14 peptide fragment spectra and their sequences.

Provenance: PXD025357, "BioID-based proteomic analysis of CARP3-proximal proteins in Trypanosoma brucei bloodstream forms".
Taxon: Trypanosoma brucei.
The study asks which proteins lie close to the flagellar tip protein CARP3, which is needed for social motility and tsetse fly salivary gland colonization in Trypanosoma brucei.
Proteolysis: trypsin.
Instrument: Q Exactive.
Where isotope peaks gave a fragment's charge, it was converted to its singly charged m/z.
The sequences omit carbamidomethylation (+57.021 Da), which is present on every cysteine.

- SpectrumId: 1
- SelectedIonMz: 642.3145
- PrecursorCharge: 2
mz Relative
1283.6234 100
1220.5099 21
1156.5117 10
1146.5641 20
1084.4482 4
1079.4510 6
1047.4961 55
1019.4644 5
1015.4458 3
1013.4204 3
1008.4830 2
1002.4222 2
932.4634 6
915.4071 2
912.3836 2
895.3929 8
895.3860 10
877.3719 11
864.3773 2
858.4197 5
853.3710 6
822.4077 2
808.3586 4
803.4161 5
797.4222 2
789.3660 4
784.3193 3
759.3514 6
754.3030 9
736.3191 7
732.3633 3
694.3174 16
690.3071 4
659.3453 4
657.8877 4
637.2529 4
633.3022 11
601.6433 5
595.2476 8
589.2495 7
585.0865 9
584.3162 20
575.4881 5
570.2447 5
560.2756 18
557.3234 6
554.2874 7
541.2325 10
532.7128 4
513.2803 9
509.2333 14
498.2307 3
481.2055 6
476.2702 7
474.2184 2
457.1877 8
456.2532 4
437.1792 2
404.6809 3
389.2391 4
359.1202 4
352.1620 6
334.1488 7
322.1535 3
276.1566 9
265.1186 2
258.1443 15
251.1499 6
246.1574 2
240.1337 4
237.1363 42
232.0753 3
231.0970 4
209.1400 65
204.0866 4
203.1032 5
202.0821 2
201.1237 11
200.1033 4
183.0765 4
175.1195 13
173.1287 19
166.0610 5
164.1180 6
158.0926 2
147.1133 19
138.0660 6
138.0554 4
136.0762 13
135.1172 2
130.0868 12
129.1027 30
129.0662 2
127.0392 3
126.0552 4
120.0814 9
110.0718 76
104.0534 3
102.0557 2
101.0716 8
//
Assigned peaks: 147.1133 y1+ +K, 276.1566 y2+ +E, 389.2391 y3+ +L, 476.2702 y4+ +S, 803.4161 y7+ +NVN, 932.4634 y8+ +E, 1047.4961 y9+ +D, 1146.5641 y10+ +V, 237.1363 b2+ +HV, 352.1620 b3+ +D, 481.2055 b4+ +E, 595.2476 b5+ +N, 694.3174 b6+ +V, 808.3586 b7+ +N, 404.6809 b7++, 895.3929 b8+ +S, 1008.4830 b9+ +L, 129.1027 y1-H2O+, 130.0868 y1-NH3+, 258.1443 y2-H2O+, 334.1488 b3-H2O+, 877.3719 b8-H2O+, 209.1400 a2+, 633.3022 p-H2O++, 1283.6234 p+, 173.1287 SL-CO internal, 201.1237 SL internal, 202.0821 NS internal, 359.1202 DEN internal, 102.0557 immonium E, 110.0718 immonium H
Candidate: HVDENVNSLEK, probability 0.99
Mods: none; Intensity explained: 60%; Bonds covered: 10 of 10; Protein: Kinesin, putative (Tb11.02.0090, Q386R1); Organism: Trypanosoma brucei

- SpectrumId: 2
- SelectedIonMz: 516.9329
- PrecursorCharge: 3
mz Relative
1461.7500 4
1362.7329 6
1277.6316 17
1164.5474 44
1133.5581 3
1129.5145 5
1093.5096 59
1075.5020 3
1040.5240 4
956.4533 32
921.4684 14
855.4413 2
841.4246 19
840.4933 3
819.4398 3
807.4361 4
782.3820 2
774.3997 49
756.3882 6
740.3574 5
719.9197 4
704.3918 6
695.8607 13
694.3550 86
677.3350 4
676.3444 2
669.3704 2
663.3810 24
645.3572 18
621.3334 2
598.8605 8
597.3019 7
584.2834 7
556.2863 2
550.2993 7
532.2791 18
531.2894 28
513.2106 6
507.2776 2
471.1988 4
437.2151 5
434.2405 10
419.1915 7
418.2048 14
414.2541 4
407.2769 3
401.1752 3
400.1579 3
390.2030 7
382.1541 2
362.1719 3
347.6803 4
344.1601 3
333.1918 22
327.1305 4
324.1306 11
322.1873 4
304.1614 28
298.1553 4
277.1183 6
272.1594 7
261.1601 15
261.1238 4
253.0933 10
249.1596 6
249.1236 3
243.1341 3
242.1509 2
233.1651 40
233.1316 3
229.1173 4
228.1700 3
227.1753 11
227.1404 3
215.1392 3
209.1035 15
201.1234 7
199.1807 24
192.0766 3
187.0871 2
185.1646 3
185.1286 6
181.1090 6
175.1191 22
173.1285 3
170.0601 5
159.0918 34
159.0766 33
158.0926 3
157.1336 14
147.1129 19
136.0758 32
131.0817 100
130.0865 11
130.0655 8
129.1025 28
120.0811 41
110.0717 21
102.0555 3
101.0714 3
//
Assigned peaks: 147.1129 y1+ +K, 333.1918 y2+ +W, 434.2405 y3+ +T, 597.3019 y4+ +Y, 694.3550 y5+ +P, 347.6803 y5++, 841.4246 y6+ +F, 956.4533 y7+ +D, 1093.5096 y8+ +H, 1164.5474 y9+ +A, 1277.6316 y10+ +I, 695.8607 y11++ +L, 1461.7500 y12+ +A, 159.0766 b2+ +SA, 272.1594 b3+ +L, 855.4413 b8+, 129.1025 y1-H2O+, 130.0865 y1-NH3+, 676.3444 y5-H2O+, 677.3350 y5-NH3+, 1075.5020 y8-H2O+, 131.0817 a2+, 157.1336 AL-CO internal, 181.1090 AH-CO internal, 185.1286 AL internal, 199.1807 LI-CO internal, 209.1035 AH internal, 227.1753 LI internal, 253.0933 HD internal, 261.1238 PY internal, 322.1873 IAH internal, 324.1306 AHD internal, 344.1601 PYT-H2O internal, 362.1719 PYT internal, 437.2151 IAHD internal, 471.1988 AHDF internal, 110.0717 immonium H, 120.0811 immonium F, 136.0758 immonium Y, 159.0918 immonium W
Candidate: SALIAHDFPYTWK, probability 0.99
Mods: none; Intensity explained: 62%; Bonds covered: 12 of 12; Protein: Flagellar attachment zone protein 1 conserved domain-containing protein (1F7.250, Q586D0); Organism: Trypanosoma brucei

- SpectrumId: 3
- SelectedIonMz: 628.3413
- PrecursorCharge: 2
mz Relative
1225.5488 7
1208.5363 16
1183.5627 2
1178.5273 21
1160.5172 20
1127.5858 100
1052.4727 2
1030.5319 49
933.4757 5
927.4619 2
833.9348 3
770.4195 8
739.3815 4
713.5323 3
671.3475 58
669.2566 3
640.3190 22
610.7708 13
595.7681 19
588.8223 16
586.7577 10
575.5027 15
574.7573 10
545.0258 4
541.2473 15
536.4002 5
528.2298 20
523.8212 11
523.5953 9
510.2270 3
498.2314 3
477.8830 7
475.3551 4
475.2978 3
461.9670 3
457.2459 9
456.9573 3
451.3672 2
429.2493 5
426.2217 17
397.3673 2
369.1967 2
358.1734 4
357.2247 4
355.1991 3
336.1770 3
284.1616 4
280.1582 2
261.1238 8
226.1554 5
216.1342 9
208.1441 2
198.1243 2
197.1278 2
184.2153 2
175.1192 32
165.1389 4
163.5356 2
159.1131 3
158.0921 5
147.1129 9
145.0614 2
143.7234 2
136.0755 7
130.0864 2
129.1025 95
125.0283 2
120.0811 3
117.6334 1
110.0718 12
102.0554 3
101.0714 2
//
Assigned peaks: 175.1192 y1+ +R, 671.3475 y7+, 336.1770 y7++, 770.4195 y8+ +V, 933.4757 y9+ +Y, 1030.5319 y10+ +P, 1127.5858 y11+ +P, 226.1554 b2+ +KP, 158.0921 y1-NH3+, 208.1441 b2-H2O+, 358.1734 PPY internal, 457.2459 PPYV internal, 136.0755 immonium Y
Candidate: KPPYVPPSTGGR, probability 0.99
Mods: none; Intensity explained: 38%; Bonds covered: 6 of 11; Protein: PAB1-binding protein 1 (PBP1, Q57UZ7); Organism: Trypanosoma brucei

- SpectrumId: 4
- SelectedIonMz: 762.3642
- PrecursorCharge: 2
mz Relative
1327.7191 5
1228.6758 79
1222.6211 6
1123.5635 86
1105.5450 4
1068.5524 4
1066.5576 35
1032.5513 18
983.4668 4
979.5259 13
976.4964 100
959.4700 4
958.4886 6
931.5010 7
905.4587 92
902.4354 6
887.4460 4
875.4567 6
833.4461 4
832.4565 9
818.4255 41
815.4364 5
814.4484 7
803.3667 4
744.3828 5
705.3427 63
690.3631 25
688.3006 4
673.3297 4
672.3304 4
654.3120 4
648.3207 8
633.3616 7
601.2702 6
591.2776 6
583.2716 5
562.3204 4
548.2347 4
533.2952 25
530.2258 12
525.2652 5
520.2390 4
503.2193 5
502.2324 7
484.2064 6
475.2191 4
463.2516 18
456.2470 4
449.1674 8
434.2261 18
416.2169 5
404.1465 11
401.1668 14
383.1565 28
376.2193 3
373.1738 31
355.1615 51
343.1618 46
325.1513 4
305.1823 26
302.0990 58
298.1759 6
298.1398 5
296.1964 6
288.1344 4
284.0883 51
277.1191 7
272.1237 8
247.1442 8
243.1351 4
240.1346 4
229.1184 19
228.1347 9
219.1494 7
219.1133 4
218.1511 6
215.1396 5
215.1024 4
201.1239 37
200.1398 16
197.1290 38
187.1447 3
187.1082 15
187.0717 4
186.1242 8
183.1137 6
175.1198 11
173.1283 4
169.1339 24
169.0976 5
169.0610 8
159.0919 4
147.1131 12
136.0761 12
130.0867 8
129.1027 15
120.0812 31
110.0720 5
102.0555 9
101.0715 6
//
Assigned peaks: 147.1131 y1+ +K, 218.1511 y2+ +A, 305.1823 y3+ +S, 434.2261 y4+ +E, 533.2952 y5+ +V, 648.3207 y6+ +D, 705.3427 y7+ +G, 818.4255 y8+ +L, 905.4587 y9+ +S, 976.4964 y10+ +A, 1123.5635 y11+ +F, 187.0717 b2+ +EG, 302.0990 b3+ +D, 401.1668 b4+ +V, 548.2347 b5+ +F, 129.1027 y1-H2O+, 130.0867 y1-NH3+, 200.1398 y2-H2O+, 201.1239 y2-NH3+, 416.2169 y4-H2O+, 887.4460 y9-H2O+, 958.4886 y10-H2O+, 959.4700 y10-NH3+, 1105.5450 y11-H2O+, 169.0610 b2-H2O+, 284.0883 b3-H2O+, 383.1565 b4-H2O+, 530.2258 b5-H2O+, 688.3006 b7-H2O+, 102.0555 a1+, 373.1738 a4+, 520.2390 a5+, 187.1082 DV-CO internal, 215.1024 DV internal, 219.1133 FA internal, 219.1494 VF-CO internal, 229.1184 VE internal, 247.1442 VF internal, 272.1237 GDV internal, 120.0812 immonium F
Candidate: EGDVFASLGDVESAK, probability 0.99
Mods: none; Intensity explained: 59%; Bonds covered: 13 of 14; Protein: Uncharacterized protein (Tb09.211.0290, Q38ED2); Organism: Trypanosoma brucei

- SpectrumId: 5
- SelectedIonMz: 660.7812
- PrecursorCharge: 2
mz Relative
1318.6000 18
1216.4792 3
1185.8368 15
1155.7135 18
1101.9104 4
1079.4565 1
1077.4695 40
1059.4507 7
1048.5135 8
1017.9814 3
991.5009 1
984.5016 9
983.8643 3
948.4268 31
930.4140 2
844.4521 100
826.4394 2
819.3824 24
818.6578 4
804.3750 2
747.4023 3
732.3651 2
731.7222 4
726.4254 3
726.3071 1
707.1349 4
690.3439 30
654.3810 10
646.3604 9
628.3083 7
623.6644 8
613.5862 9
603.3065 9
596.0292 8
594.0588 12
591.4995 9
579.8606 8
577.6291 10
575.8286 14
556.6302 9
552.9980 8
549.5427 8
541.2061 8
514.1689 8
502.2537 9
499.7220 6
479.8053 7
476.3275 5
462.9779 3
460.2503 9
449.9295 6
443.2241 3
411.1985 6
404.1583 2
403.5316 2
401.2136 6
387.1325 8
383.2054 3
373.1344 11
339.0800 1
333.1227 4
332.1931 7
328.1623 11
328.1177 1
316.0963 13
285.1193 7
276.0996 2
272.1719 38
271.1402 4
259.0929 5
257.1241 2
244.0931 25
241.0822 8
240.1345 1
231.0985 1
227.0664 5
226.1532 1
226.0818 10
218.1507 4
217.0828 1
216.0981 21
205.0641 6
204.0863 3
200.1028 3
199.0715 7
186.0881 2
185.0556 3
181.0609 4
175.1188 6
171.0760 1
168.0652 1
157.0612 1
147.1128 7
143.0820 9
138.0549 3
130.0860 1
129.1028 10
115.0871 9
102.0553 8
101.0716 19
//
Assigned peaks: 175.1188 y1+ +R, 272.1719 y2+ +P, 401.2136 y3+ +E, 603.3065 y5+ +TT, 690.3439 y6+ +S, 819.3824 y7+ +E, 948.4268 y8+ +E, 1077.4695 y9+ +E, 244.0931 b2+ +NE, 373.1344 b3+ +E, 383.2054 y3-H2O+, 930.4140 y8-H2O+, 1059.4507 y9-H2O+, 226.0818 b2-H2O+, 227.0664 b2-NH3+, 216.0981 a2+, 102.0553 immonium E
Candidate: NEEEESTTEPR, probability 0.99
Mods: none; Intensity explained: 32%; Bonds covered: 8 of 10; Protein: Paraflagellar rod component (Tb08.30K1.530, Q57TU7); Organism: Trypanosoma brucei

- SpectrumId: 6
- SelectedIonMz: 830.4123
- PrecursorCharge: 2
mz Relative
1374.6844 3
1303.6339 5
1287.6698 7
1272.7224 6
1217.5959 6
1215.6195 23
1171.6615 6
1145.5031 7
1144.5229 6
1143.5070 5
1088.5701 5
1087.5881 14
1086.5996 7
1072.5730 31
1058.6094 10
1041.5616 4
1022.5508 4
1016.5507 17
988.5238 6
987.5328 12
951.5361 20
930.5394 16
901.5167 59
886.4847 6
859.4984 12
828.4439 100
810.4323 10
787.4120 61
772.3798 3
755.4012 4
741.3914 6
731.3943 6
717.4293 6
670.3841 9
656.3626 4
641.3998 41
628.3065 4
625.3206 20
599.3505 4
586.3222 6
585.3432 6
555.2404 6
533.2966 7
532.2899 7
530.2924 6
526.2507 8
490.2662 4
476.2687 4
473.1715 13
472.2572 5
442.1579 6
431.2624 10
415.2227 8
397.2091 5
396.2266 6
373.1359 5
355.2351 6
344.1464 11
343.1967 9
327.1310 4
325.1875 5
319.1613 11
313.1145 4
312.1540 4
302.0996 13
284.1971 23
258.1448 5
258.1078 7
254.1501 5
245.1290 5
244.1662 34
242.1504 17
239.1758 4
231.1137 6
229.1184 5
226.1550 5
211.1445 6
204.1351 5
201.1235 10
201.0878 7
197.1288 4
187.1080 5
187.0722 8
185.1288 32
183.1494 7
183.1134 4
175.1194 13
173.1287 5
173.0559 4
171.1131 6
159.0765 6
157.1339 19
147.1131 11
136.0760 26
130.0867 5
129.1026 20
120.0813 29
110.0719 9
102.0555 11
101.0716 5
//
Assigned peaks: 147.1131 y1+ +K, 1088.5701 y10+, 1374.6844 y14+, 173.0559 b2+ +DG, 772.3798 b9+, 129.1026 y1-H2O+, 130.0867 y1-NH3+, 415.2227 y4-NH3+, 741.3914 y7-H2O+, 258.1448 a3+, 101.0716 immonium Q, 102.0555 immonium E
Candidate: DGLGTGALSEAQQEGVK, probability 0.90
Mods: none; Intensity explained: 8%; Bonds covered: 5 of 16; Protein: Uncharacterized protein (Tb03.30P12.810, Q57ZB9); Organism: Trypanosoma brucei

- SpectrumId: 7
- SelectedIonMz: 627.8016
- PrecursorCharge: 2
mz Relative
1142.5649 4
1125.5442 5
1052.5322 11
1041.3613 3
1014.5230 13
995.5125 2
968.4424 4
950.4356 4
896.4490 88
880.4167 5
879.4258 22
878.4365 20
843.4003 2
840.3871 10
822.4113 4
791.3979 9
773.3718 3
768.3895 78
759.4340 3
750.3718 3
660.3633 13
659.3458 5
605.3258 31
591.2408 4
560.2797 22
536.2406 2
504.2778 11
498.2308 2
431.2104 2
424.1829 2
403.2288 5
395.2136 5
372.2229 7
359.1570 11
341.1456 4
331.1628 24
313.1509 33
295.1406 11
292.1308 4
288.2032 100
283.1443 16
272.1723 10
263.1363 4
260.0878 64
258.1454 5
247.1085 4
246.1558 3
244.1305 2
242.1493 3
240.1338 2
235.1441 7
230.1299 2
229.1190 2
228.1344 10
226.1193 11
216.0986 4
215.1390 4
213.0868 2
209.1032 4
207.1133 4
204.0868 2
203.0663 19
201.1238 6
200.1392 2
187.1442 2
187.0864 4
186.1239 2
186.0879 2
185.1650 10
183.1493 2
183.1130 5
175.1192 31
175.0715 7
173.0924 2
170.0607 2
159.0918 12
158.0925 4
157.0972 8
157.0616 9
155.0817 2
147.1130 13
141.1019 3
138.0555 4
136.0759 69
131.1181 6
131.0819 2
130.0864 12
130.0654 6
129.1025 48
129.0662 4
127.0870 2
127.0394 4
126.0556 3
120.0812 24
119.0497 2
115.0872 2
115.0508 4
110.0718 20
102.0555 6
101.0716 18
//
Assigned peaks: 175.1192 y1+ +R, 288.2032 y2+ +I, 403.2288 y3+ +D, 504.2778 y4+ +T, 605.3258 y5+ +T, 768.3895 y6+ +Y, 896.4490 y7+ +Q, 995.5125 y8+ +V, 1052.5322 y9+ +G, 203.0663 b2+ +SD, 260.0878 b3+ +G, 359.1570 b4+ +V, 158.0925 y1-NH3+, 750.3718 y6-H2O+, 878.4365 y7-H2O+, 879.4258 y7-NH3+, 341.1456 b4-H2O+, 175.0715 a2+, 331.1628 a4+, 129.1025 GV-CO internal, 157.0972 GV internal, 200.1392 VQ-CO internal, 201.1238 DI-CO internal, 228.1344 VQ internal, 229.1190 DI internal, 292.1308 QY internal, 431.2104 TTDI internal, 101.0716 immonium Q, 136.0759 immonium Y
Candidate: SDGVQYTTDIR, probability 0.99
Mods: none; Intensity explained: 62%; Bonds covered: 9 of 10; Protein: ABC transporter, putative (Tb10.70.4330, Q38BS9); Organism: Trypanosoma brucei

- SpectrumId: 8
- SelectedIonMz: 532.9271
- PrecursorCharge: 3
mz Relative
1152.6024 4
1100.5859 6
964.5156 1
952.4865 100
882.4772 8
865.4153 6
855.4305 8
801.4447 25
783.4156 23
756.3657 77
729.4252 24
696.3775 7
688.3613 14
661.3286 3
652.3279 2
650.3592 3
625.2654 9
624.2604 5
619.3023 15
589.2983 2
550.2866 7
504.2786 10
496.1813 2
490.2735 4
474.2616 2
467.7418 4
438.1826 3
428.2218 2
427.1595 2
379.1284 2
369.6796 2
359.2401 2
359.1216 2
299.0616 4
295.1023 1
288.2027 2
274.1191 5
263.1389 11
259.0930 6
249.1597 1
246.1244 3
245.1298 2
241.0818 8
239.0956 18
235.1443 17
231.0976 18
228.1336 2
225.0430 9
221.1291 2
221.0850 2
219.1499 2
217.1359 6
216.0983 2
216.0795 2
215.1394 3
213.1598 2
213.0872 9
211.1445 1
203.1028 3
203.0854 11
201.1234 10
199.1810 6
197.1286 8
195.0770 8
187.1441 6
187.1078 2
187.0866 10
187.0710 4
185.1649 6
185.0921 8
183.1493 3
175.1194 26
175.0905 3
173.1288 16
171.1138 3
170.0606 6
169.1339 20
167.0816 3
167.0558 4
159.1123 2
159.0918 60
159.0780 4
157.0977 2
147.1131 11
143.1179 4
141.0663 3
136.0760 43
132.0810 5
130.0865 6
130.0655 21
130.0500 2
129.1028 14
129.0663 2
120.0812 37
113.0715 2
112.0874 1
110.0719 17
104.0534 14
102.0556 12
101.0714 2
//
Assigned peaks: 175.1194 y1+ +R, 504.2786 y4+ +TLD, 619.3023 y5+ +D, 756.3657 y6+ +H, 855.4305 y7+ +V, 428.2218 y7++, 952.4865 y8+ +P, 1152.6024 y10+ +SL, 259.0930 b2+ +EE, 369.6796 y6-H2O++, 467.7418 y8-H2O++, 661.3286 y11-NH3++, 241.0818 b2-H2O+, 427.1595 b3-H2O+, 102.0556 a1+, 231.0976 a2+, 110.0719 immonium H, 112.0874 immonium R-NH3, 159.0918 immonium W
Candidate: EEWSLPVHDTLDR, probability 0.99
Mods: none; Intensity explained: 39%; Bonds covered: 8 of 12; Protein: GPI transamidase component Tta1 (Tb11.01.7400, Q381L0); Organism: Trypanosoma brucei

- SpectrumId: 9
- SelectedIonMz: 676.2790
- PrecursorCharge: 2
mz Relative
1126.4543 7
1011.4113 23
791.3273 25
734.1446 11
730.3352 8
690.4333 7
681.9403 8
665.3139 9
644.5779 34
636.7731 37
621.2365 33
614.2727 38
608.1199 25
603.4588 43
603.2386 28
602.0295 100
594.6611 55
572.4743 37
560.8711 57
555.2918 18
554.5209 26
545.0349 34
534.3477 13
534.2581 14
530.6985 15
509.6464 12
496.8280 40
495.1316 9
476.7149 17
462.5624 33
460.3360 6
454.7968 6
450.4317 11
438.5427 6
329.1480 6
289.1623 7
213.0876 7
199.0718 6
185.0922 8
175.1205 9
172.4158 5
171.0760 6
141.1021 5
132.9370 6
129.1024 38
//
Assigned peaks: 175.1205 y1+ +R, 289.1623 y3+ +GG, 791.3273 y8+, 1011.4113 y10+ +GY, 1126.4543 y11+ +D, 603.2386 y12-H2O++
Candidate: AGPDGYDDSNAGGR, probability 0.90
Mods: none; Intensity explained: 10%; Bonds covered: 5 of 13; Protein: Intraflagellar transport protein A1 (Tb03.27F10.120, Q57WZ2); Organism: Trypanosoma brucei

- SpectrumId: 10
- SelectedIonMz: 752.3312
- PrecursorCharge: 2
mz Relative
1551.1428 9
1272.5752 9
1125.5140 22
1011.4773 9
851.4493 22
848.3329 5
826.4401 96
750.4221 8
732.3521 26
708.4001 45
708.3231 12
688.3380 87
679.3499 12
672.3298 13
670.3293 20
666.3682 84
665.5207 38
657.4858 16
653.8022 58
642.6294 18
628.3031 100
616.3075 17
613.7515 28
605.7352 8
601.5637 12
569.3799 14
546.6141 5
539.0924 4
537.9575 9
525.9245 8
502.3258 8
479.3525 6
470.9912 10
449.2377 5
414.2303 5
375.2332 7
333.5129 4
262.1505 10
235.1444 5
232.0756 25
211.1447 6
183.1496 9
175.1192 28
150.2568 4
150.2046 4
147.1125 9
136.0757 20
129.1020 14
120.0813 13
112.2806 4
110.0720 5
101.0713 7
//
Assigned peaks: 175.1192 y1+ +R, 262.1505 y2+ +S, 375.2332 y3+ +L, 666.3682 y6+ +PGH, 851.4493 y8+ +GQ, 1011.4773 y9+ +C, 1125.5140 y10+ +N, 1272.5752 y11+ +F, 232.0756 b2+ +AC, 101.0713 immonium Q, 110.0720 immonium H, 120.0813 immonium F
Candidate: ACFNCGQPGHLSR, probability 0.99
Mods: only the fixed ones; Intensity explained: 24%; Bonds covered: 8 of 12; Protein: Universal minicircle sequence binding protein (UMSBP), putative (Tb10.70.0800, Q38AZ9); Organism: Trypanosoma brucei

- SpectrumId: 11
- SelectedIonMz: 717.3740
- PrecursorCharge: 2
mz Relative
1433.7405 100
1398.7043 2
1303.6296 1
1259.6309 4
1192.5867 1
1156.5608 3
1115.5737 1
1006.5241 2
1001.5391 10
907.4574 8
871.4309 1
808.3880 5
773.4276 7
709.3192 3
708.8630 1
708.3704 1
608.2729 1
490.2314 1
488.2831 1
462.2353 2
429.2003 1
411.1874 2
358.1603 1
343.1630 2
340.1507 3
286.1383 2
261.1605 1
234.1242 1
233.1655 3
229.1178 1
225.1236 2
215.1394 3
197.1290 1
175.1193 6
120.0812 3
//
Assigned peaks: 175.1193 y1+ +R, 488.2831 y4+ +ALE, 773.4276 y6+ +RE, 1001.5391 y8+ +ID, 261.1605 b2+ +LF, 1259.6309 b11+, 871.4309 y7-NH3+, 1156.5608 y10-NH3+, 1303.6296 y11-NH3+, 233.1655 a2+, 708.3704 p-H2O++, 708.8630 p-NH3++, 1433.7405 p+, 286.1383 GDI internal, 120.0812 immonium F
Candidate: LFGDIDREALER, probability 0.90
Mods: none; Intensity explained: 76%; Bonds covered: 5 of 11; Protein: STI1 domain-containing protein (Tb06.4F7.320, Q585Z8); Organism: Trypanosoma brucei

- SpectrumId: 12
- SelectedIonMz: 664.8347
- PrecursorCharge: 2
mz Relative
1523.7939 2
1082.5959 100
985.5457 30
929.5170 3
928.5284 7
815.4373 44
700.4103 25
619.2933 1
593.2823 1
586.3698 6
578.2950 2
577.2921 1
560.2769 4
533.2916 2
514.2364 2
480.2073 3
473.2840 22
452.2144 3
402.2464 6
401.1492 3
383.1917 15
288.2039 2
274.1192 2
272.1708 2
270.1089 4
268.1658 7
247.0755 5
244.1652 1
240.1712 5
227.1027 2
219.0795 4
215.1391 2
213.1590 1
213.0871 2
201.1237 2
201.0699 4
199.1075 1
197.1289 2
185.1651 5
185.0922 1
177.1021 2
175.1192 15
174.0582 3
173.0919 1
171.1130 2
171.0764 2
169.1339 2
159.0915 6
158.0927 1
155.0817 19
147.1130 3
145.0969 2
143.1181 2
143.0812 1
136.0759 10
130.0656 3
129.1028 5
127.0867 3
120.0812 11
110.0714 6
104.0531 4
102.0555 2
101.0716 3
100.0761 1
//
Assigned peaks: 175.1192 y1+ +R, 288.2039 y2+ +I, 402.2464 y3+ +N, 473.2840 y4+ +A, 586.3698 y5+ +L, 700.4103 y6+ +N, 815.4373 y7+ +D, 928.5284 y8+ +I, 985.5457 y9+ +G, 1082.5959 y10+ +P, 247.0755 b2+ +MD, 401.1492 b4+ +PG, 514.2364 b5+ +I, 158.0927 y1-NH3+, 533.2916 y10-NH3++, 219.0795 a2+, 127.0867 PG-CO internal, 143.1181 GI-CO internal, 155.0817 PG internal, 171.1130 GI internal, 185.0922 DP-CO internal, 213.0871 DP internal, 268.1658 PGI internal, 270.1089 DPG internal, 383.1917 DPGI internal, 104.0531 immonium M
Candidate: MDPGIDNLANIR, probability 0.99
Mods: none; Intensity explained: 75%; Bonds covered: 10 of 11; Protein: Clathrin heavy chain (Tb10.70.0830, Q38B01); Organism: Trypanosoma brucei

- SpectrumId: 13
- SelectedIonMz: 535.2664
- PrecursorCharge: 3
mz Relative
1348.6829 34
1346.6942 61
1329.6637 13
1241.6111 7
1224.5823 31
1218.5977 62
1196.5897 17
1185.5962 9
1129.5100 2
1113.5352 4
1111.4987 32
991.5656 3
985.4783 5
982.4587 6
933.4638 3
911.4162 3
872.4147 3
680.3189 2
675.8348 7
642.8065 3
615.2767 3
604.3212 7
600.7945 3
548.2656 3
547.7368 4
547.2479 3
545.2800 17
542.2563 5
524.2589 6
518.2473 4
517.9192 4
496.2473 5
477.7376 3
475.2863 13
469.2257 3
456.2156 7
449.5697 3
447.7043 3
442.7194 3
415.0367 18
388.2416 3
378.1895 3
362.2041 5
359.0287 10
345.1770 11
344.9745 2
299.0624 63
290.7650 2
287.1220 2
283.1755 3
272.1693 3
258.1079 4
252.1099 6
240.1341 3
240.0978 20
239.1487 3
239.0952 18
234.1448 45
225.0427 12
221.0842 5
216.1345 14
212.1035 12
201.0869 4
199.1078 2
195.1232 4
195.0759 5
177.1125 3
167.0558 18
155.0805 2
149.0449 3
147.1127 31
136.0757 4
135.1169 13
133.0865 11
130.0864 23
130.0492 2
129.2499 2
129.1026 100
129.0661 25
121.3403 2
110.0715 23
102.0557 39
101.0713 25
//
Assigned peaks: 147.1127 y1+ +K, 234.1448 y2+ +S, 362.2041 y3+ +Q, 475.2863 y4+ +L, 545.2800 y9++, 1218.5977 y10+ +E, 1346.6942 y11+ +K, 449.5697 y11+++, 258.1079 b2+ +EQ, 1129.5100 b9+, 129.1026 y1-H2O+, 130.0864 y1-NH3+, 216.1345 y2-H2O+, 345.1770 y3-NH3+, 600.7945 y10-H2O++, 1329.6637 y11-NH3+, 240.0978 b2-H2O+, 911.4162 b7-H2O+, 456.2156 b7-H2O++, 982.4587 b8-H2O+, 1111.4987 b9-H2O+, 1224.5823 b10-H2O+, 102.0557 a1+, 201.0869 EA internal, 101.0713 immonium Q
Candidate: EQKEREEAELQSK, probability 0.99
Mods: none; Intensity explained: 57%; Bonds covered: 7 of 12; Protein: Translation initiation factor, putative (Tb05.26K5.1010, Q57ZT3); Organism: Trypanosoma brucei

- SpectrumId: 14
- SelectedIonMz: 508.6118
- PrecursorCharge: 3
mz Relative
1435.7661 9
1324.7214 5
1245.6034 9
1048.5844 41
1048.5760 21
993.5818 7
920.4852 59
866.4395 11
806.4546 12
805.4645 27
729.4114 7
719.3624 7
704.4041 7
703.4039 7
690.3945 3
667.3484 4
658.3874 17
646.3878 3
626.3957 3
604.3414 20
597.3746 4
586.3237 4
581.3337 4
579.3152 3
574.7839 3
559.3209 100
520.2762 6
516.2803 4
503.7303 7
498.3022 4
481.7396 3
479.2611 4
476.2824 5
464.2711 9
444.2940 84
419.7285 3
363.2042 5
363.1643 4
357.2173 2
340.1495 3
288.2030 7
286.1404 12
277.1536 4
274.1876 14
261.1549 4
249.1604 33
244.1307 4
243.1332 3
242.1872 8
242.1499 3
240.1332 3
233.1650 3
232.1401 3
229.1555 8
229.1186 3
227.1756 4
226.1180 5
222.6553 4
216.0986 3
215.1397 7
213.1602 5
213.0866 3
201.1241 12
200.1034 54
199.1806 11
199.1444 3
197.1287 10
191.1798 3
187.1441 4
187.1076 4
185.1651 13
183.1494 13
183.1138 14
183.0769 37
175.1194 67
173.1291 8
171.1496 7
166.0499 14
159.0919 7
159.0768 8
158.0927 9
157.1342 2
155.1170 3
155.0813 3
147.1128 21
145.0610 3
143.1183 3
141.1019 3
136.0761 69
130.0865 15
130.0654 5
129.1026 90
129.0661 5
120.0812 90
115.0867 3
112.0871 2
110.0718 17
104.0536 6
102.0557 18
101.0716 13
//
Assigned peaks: 175.1194 y1+ +R, 274.1876 y2+ +V, 444.2940 y4+ +GL, 559.3209 y5+ +D, 658.3874 y6+ +V, 805.4645 y7+ +F, 920.4852 y8+ +D, 1048.5760 y9+ +K, 581.3337 y10++ +L, 1324.7214 y11+ +Y, 200.1034 b2+ +AQ, 363.1643 b3+ +Y, 604.3414 b5+ +LK, 719.3624 b6+ +D, 866.4395 b7+ +F, 158.0927 y1-NH3+, 516.2803 y9-NH3++, 1435.7661 y12-NH3+, 183.0769 b2-NH3+, 586.3237 b5-H2O+, 185.1651 LV-CO internal, 213.1602 LV internal, 242.1872 LK internal, 244.1307 KD internal, 249.1604 YL-CO internal, 277.1536 YL internal, 286.1404 DGL internal, 520.2762 YLKD internal, 101.0716 immonium Q, 112.0871 immonium R-NH3, 120.0812 immonium F, 136.0761 immonium Y
Candidate: AQYLKDFVDGLVR, probability 0.99
Mods: none; Intensity explained: 60%; Bonds covered: 10 of 12; Protein: RNA-binding protein (Tb11.01.5820, Q382B5); Organism: Trypanosoma brucei